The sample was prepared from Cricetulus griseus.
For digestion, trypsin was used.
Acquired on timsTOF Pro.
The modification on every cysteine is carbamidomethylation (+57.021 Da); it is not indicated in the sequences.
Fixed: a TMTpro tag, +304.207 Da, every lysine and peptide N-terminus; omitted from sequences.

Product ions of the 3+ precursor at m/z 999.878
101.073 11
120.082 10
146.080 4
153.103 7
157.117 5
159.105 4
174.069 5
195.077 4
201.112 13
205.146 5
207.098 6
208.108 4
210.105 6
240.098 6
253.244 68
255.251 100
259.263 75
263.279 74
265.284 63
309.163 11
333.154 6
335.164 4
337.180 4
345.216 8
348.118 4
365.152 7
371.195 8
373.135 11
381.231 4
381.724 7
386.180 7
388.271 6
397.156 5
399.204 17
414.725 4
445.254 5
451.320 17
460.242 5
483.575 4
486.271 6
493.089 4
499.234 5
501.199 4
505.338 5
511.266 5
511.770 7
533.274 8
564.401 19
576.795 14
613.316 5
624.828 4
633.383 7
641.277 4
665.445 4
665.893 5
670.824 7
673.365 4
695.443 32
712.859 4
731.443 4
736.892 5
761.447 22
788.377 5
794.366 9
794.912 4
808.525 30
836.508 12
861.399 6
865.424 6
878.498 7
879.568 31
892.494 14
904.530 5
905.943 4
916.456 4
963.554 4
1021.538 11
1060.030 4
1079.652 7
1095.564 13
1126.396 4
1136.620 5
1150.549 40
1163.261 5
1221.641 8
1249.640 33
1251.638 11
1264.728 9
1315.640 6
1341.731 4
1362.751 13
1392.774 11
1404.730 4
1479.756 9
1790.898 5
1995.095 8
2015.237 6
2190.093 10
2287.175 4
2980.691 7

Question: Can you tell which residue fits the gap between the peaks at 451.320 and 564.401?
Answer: With a residue mass of 113.084, leucine or isoleucine (L/I) matches the gap of 113.081.

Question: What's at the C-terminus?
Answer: Lysine, symbol K.

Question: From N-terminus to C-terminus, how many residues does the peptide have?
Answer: A total of 22 residues.

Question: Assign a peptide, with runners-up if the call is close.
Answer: {"TVQQMEEVLGSVQGEAQALMLK": "99%"}

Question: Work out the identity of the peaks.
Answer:
- y1, 451.320
- b2, 505.338
- y2, 564.401
- b3, 633.383
- y3, 695.443
- b4, 761.447
- y4, 808.525
- y5, 879.568
- b5, 892.494
- b6, 1021.538
- a8, 1221.641
- b8, 1249.640
- y9, 1264.728
- b9, 1362.751
- y10, 1392.774
- b14, 1790.898
- b18, 2190.093

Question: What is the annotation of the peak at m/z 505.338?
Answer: Ion: b2. m/z: 505.338. Corresponds to the first 2 residues (TV), charge 1+.